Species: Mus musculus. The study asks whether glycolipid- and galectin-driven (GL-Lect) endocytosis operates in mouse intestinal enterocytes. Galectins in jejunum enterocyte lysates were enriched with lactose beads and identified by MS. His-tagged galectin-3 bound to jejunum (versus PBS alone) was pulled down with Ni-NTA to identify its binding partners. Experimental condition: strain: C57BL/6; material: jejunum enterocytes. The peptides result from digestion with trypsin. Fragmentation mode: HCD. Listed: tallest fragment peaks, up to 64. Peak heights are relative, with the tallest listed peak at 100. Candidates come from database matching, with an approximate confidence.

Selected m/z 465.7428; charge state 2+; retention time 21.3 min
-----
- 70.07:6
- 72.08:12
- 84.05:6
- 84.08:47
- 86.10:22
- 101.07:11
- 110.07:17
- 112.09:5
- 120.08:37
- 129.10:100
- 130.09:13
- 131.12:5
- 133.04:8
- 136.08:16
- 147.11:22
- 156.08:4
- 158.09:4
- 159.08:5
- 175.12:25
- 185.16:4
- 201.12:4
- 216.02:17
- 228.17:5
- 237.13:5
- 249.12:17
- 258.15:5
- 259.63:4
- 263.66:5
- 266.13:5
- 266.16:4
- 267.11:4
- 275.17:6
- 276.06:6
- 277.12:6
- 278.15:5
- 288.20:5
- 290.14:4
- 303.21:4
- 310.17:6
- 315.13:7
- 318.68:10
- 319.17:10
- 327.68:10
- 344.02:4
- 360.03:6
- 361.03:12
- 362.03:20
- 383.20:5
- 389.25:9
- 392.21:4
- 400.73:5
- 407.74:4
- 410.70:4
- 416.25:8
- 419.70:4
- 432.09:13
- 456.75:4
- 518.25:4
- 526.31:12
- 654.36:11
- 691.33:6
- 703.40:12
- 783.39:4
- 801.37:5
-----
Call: FEQHTIR - confident
Formula: C41H63N13O12
Bonds covered: 6 of 6
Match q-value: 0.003
Taxon: Mus musculus
Precursor neutral mass: 929.471 Da
Fragment assignments: 175.12 -> y1, 288.20 -> y2, 389.25 -> y3, 526.31 -> y4, 263.66 -> y4++, 654.36 -> y5, 392.21 -> y6++, 277.12 -> b2, 158.09 -> y1-NH3, 318.68 -> y5-H2O++, 319.17 -> y5-NH3++, 383.20 -> y6-H2O++, 249.12 -> a2, 84.05 -> imm(E-H2O), 86.10 -> imm(L/I), 101.07 -> imm(Q), 110.07 -> imm(H), 112.09 -> imm(R-NH3), 120.08 -> imm(F)